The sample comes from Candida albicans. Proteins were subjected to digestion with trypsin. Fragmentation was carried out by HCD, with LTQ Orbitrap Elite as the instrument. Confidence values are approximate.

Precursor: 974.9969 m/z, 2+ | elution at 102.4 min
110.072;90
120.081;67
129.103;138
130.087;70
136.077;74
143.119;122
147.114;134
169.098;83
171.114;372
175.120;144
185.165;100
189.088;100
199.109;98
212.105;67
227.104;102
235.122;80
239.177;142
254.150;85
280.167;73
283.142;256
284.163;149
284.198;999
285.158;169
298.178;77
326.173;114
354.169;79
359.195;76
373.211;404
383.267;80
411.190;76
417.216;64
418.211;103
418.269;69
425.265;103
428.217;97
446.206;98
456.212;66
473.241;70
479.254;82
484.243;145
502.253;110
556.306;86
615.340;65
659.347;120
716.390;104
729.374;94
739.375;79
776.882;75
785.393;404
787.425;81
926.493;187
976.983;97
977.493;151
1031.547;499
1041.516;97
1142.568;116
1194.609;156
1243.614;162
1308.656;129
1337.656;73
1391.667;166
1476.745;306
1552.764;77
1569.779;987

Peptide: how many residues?
18 amino acid residues.

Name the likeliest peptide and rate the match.
STLGNPANYPFATIEPEK 90%

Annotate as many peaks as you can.
120.081 imm F; 129.103 y1-H2O; 130.087 y1-NH3; 136.077 imm Y; 147.114 y1; 189.088 b2; 283.142 internal-NPA; 284.163 b3-H2O; 285.158 internal-LGN; 359.195 b4; 373.211 y3; 417.216 internal-PFAT; 446.206 internal-PANY; 456.212 b5-NH3; 473.241 b5; 484.243 y4-H2O; 502.253 y4; 615.340 y5; 659.347 internal-PFATIE; 716.390 y6; 787.425 y7; 1031.547 y9; 1194.609 y10; 1308.656 y11; 1476.745 y13

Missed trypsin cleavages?
There are none.

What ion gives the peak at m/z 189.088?
The peak at m/z 189.088 belongs to b2, i.e. the first 2 residues (ST), charge 1+.

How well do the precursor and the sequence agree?
The calculated m/z equals 974.9862; accordingly, the error equals +11.0 ppm.

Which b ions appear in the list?
b2, b4 and b5.